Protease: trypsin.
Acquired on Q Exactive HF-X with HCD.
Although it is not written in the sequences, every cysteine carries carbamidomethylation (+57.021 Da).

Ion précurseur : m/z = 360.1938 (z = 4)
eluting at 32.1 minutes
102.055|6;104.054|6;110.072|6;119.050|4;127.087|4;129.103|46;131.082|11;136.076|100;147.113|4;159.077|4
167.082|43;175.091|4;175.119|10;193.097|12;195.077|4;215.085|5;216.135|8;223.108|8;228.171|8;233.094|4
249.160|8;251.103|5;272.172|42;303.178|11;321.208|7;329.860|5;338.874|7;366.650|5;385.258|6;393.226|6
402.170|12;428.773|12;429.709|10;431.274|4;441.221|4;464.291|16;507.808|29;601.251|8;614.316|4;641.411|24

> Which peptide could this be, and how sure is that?
EMYSASKPLKGAR (high, 99%)

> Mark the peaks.
175.12 (y1) | 303.18 (y3) | 431.27 (y4) | 641.41 (y6) | 321.21 (y6^2) | 385.26 (y7^2) | 428.77 (y8^2) | 464.29 (y9^2) | 507.81 (y10^2) | 338.87 (y10^3) | 393.23 (y11^3) | 102.06 (a1) | 233.09 (a2) | 131.08 (internal-SA-CO) | 159.08 (internal-SA) | 216.14 (internal-SK) | 223.11 (internal-YS-CO) | 251.10 (internal-YS) | 104.05 (imm. M) | 136.08 (imm. Y)